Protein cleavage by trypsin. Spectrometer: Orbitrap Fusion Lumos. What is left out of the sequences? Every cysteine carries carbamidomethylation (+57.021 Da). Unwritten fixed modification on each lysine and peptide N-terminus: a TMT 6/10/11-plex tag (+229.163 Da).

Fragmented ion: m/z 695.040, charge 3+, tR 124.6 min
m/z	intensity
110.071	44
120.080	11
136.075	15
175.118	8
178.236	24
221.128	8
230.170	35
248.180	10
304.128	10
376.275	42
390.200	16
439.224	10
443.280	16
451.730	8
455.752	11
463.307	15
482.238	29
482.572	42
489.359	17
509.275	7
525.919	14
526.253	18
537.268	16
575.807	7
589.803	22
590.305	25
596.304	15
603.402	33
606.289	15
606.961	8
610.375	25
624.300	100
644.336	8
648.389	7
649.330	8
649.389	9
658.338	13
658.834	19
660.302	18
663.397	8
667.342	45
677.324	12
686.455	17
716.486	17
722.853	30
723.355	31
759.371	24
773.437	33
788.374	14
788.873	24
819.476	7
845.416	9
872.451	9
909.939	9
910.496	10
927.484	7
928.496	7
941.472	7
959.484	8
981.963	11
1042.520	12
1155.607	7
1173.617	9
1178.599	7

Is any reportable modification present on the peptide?
No, nothing to report.

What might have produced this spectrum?
GDEEVISTLHYFSK - confident

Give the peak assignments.
110.07,Imm-H
120.08,Imm-F
136.08,Imm-Y
230.17,whole tag
376.28,y1
455.75,y5^2
463.31,y2
610.38,y3
660.30,b4
759.37,b5
773.44,y4
845.42,b13-18^2
872.45,b6
910.50,y5
941.47,b7-18
959.48,b7
1042.52,b8-18
1155.61,b9-18
1173.62,b9

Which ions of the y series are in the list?
y1, y2, y3, y4 and y5.

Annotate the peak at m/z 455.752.
m/z 455.752: y5^2, the last 5 residues (HYFSK), charge 2+.

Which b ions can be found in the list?
b4, b5, b6, b7 and b9.

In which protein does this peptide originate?
Adaptor protein, phosphotyrosine interacting with PH domain and leucine zipper 2 (APPL2, A0ABI7ZSX2), residues 152 to 165.